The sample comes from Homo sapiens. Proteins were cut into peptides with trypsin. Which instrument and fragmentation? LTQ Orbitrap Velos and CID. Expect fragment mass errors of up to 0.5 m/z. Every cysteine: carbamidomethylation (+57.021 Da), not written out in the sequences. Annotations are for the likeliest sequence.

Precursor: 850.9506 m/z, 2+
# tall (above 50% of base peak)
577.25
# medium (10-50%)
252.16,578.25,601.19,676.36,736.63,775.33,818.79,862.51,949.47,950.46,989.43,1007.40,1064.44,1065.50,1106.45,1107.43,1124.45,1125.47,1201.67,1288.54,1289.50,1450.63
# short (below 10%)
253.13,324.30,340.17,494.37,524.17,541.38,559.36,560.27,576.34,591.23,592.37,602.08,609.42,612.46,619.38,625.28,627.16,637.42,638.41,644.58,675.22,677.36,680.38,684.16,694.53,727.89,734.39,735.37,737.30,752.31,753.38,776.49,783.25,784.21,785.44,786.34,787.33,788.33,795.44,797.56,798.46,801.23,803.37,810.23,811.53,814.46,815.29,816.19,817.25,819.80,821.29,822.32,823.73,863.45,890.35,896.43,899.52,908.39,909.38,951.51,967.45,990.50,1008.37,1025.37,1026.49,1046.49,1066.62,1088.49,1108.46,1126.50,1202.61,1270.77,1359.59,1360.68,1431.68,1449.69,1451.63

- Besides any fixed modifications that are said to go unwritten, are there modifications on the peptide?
  Yes, list a heavy SILAC label on R16.

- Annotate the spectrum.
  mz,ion
252.16,y2
577.25,y5
676.36,y6
775.33,y7
862.51,y8
949.47,y9
1064.44,y10
1201.67,y11
601.19,y11^2
1288.54,y12
1359.59,y13
786.34,y15^2
752.31,b7
1025.37,b10
1124.45,b11
1449.69,b14
560.27,y5-17
1046.49,y10-18
734.39,b7-18
821.29,b8-18
908.39,b9-18
1007.40,b10-18
1106.45,b11-18
1431.68,b14-18
578.25,y5+i
677.36,y6+i
735.37,b7-18+i
753.38,b7+i
776.49,y7+i
822.32,b8-18+i
863.45,y8+i
909.38,b9-18+i
950.46,y9+i
1008.37,b10-18+i
1026.49,b10+i
1065.50,y10+i
1107.43,b11-18+i
1125.47,b11+i
1202.61,y11+i
1289.50,y12+i
1360.68,y13+i

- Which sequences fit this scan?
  {"EVLASHDSSVVPLDAR[+6.0201]": "99%"}